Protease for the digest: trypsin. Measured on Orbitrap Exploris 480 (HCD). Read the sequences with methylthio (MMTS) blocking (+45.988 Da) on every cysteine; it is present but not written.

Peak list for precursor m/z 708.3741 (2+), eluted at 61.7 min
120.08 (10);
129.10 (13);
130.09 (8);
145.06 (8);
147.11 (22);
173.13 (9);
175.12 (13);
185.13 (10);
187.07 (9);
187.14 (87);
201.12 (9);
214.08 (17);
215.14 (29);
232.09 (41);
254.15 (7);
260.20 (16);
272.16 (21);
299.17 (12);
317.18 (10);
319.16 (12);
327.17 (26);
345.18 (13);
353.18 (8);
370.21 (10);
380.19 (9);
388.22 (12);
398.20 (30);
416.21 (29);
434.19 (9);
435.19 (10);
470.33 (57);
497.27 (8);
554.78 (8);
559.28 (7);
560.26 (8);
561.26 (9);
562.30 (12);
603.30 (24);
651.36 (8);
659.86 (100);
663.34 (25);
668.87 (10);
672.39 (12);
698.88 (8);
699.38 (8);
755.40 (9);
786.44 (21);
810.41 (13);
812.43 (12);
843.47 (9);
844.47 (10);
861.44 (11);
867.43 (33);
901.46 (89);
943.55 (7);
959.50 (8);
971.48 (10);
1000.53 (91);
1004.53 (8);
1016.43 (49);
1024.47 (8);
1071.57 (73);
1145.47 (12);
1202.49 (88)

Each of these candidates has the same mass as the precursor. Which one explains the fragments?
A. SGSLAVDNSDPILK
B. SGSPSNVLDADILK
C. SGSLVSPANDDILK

Pick A, SGSLAVDNSDPILK. Matched b and y ions by option: 12 for A, 4 for B and 7 for C.

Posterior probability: 99%
Labelled peaks:
y1-H2O: 129.10
y1-NH3: 130.09
b2: 145.06
y1: 147.11
int(SL-CO): 173.13
int(LA): 185.13
int(SL): 201.12
b3-H2O: 214.08
b3: 232.09
int(SLA-H2O): 254.15
y2: 260.20
int(SLA): 272.16
a4: 317.18
b4-H2O: 327.17
b4: 345.18
a5: 388.22
b5-H2O: 398.20
b5: 416.21
y4: 470.33
b6-H2O: 497.27
y6: 672.39
y7: 786.44
y8: 901.46
y9: 1000.53
y10: 1071.57